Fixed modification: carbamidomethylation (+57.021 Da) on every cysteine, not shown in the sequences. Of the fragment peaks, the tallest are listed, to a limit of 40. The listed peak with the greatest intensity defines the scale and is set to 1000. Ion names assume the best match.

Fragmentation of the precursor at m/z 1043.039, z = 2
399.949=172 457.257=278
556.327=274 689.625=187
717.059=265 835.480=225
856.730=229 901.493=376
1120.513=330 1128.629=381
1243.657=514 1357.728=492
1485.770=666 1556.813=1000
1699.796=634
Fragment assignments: 457.257 y4, 556.327 y5 +V, 901.493 y8 +MTI, 1128.629 y10 +NL, 1243.657 y11 +D, 1485.770 y13 +EI, 1556.813 y14 +A
Possible sequences:
  AGELSAAEIDNLMTIVANPR | 0.90
Formula: C88H149N25O31S | Matched intensity: 58% | Backbone bonds with an ion: 7 of 19 | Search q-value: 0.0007 | Observed mass: 2084.063 Da

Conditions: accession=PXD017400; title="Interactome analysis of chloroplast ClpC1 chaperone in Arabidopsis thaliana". Sample species: Arabidopsis thaliana. Conditions of this sample: material: rosette leaf, StrepTactin affinity eluate. Proteolysis: trypsin. The instrument was Q Exactive.